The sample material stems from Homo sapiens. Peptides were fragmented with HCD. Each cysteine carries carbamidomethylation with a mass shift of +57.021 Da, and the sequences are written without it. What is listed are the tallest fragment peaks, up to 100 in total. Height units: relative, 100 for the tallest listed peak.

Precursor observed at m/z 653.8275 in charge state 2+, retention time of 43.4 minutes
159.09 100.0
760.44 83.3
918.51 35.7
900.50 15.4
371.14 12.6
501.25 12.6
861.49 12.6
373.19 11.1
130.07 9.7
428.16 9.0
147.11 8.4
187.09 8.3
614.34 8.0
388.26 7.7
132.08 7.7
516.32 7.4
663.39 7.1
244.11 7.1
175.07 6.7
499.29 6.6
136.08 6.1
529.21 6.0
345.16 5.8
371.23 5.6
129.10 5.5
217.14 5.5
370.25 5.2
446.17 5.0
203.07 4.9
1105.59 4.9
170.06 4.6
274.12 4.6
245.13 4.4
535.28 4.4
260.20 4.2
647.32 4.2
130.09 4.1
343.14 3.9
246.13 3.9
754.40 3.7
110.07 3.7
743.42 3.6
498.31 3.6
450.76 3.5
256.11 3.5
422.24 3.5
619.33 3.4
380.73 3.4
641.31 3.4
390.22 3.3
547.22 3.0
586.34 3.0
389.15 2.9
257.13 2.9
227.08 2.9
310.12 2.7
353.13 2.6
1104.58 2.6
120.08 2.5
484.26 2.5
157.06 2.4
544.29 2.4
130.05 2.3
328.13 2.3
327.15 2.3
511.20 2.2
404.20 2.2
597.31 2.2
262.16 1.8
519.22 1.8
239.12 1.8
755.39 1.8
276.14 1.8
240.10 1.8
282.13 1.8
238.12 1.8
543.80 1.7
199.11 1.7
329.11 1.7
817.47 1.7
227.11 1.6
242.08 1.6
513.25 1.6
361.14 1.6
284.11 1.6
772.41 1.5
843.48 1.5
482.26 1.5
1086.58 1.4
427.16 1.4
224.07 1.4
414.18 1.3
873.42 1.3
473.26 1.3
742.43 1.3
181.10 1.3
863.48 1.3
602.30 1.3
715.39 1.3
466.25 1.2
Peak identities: y1 +K 147.11 | y2 +L 260.20 | y3 +Q 388.26 | y4 +Q 516.32 | y5 +F 663.39 | y6 +P 760.44 | y6++ 380.73 | y7 +T 861.49 | y8 +G 918.51 | b2 +DS 203.07 | b3 +W 389.15 | b4 +G 446.17 | b5 +T 547.22 | y1-H2O 129.10 | y1-NH3 130.09 | y3-H2O 370.25 | y3-NH3 371.23 | y4-H2O 498.31 | y4-NH3 499.29 | y6-NH3 743.42 | y7-H2O 843.48 | y7-H2O++ 422.24 | y8-H2O 900.50 | y8-H2O++ 450.76 | y9-H2O 1086.58 | y9-H2O++ 543.80 | y9-NH3++ 544.29 | b3-H2O 371.14 | b4-H2O 428.16 | b5-H2O 529.21 | a2 175.07 | int. TP-H2O 181.10 | int. TP 199.11 | int. PF-CO 217.14 | int. WG 244.11 | int. PF 245.13 | int. SW-CO 246.13 | int. SW-H2O 256.11 | int. QQ 257.13 | int. SW 274.12 | int. FQ 276.14 | int. WGT-H2O 327.15 | int. WGT 345.16 | int. PFQ 373.19 | int. FQQ 404.20 | int. PFQQ 501.25 | int. PFQQL 614.34 | imm(F) 120.08 | imm(W) 159.09
ID: DSWGTPFQQLK, probability 0.99
Chemical formula: C60H87N15O18 | Calculated mass: 1305.6354 Da | Mass error: +3.9 ppm | Matched intensity: 77% | Backbone bonds with an ion: 9 of 10 | Taxon: Homo sapiens | Order not shown by the fragments: D1-S2